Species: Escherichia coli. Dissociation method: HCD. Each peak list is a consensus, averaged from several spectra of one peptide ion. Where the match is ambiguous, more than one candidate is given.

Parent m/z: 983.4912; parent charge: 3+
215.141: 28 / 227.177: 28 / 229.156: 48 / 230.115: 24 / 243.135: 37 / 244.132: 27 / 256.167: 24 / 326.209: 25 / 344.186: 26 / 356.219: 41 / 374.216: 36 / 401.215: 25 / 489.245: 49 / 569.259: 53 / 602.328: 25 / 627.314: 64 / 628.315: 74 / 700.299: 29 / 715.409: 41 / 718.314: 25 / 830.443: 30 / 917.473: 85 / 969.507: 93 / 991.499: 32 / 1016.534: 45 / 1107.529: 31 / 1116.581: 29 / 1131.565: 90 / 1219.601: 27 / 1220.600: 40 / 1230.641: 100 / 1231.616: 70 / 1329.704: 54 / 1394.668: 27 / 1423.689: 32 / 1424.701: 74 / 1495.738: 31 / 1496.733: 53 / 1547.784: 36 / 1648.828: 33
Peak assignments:
  374.22 y3
  489.25 y4
  602.33 y5
  715.41 y6
  830.44 y7
  917.47 y8
  1016.53 y9
  1131.57 y10
  1230.64 y11
  1329.70 y12
  1547.78 y14
  1648.83 y15
  256.17 b2
  718.31 b6
  569.26 b5-H2O
  700.30 b6-H2O
  215.14 LT internal
  227.18 IL internal
Sequence: [Carbamyl]-VLDDTMAVADILTSMVVDVSDLLDQAR
ID confidence: 99%
Modifications: carbamylation on the N-terminus; Monoisotopic mass: 2947.4518 Da; Intensity explained: 47%; Backbone bonds with an ion: 14 of 26; Stretches of unproven order: V1-L2, D3-M6, A7-L12, S14-M15, Q25-R27